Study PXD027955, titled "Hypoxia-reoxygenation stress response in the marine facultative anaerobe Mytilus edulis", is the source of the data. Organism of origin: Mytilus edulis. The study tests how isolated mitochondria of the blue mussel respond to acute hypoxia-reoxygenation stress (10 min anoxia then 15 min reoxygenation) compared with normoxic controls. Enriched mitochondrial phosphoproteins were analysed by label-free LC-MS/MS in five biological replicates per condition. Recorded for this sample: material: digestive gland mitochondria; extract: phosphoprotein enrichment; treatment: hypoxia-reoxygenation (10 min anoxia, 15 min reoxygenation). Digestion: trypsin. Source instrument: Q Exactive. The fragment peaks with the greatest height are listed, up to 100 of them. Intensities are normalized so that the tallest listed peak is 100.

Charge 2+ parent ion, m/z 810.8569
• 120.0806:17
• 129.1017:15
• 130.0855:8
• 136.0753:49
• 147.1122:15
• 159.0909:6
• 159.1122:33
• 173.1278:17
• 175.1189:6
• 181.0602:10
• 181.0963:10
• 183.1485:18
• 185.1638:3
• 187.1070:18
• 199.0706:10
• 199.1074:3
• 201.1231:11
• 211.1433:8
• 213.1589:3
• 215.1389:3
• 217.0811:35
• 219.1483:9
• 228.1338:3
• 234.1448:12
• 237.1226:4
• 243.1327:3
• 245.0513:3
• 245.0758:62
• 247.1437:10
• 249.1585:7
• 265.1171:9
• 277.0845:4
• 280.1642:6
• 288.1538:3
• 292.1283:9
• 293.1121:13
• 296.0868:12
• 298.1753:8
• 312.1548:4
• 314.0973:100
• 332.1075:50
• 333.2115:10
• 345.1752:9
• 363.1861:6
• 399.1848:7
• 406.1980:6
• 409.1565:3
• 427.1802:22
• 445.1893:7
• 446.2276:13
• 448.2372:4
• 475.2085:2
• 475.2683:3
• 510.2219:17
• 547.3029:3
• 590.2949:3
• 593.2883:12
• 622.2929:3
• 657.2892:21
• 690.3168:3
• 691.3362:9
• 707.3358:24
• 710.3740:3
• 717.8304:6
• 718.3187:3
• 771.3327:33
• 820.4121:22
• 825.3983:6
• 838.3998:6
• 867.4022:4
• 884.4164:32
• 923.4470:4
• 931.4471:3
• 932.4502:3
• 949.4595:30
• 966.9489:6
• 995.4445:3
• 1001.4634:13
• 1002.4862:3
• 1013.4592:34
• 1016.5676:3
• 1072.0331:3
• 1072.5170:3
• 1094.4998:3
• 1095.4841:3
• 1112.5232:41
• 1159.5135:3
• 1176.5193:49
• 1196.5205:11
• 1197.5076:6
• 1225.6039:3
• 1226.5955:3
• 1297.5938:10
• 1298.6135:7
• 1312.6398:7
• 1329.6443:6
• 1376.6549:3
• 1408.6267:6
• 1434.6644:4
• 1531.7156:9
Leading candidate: DESLYEINFM(+15.99)ESK
Estimated probability: 99%
Modifications: oxidation on M10 | Formula: C70H105N15O27S | Monoisotopic mass: 1619.7025 Da | Explained intensity: 67% | Backbone bonds with an ion: 11 of 12 | Protein match: Dolichyl-diphosphooligosaccharide--protein glycosyltransferase subunit 2 (MEDL_56107, A0A8S3UP20) | Species: Mytilus edulis | Observed mass: 1619.699 Da | Order not shown by the fragments: D1-E2
Assignments: [(314.0973, "b3-H2O"), (245.0758, "b2"), (332.1075, "b3"), (1176.5193, "y9"), (136.0753, "immonium Y"), (1112.5232, "y9-CH4SO"), (217.0811, "a2"), (1013.4592, "y8"), (771.3327, "y6"), (884.4164, "y7"), (949.4595, "y8-CH4SO"), (707.3358, "y6-CH4SO"), (820.4121, "y7-CH4SO"), (427.1802, "b4-H2O"), (657.2892, "y5"), (120.0806, "immonium F"), (510.2219, "y4"), (173.1278, "int(SL-CO)"), (129.1017, "y1-H2O"), (147.1122, "y1"), (293.1121, "int(YE)"), (593.2883, "y5-CH4SO"), (234.1448, "y2"), (201.1231, "int(SL)"), (345.1752, "y3-H2O"), (265.1171, "int(YE-CO)"), (130.0855, "y1-NH3"), (1312.6398, "y11-CH4SO"), (445.1893, "b4"), (406.1980, "int(LYE)"), (363.1861, "y3"), (277.0845, "int(M(+15.99)E)"), (243.1327, "int(EI)"), (228.1338, "int(IN)"), (995.4445, "y8-H2O"), (1225.6039, "y10-CH4SO"), (215.1389, "int(EI-CO)")]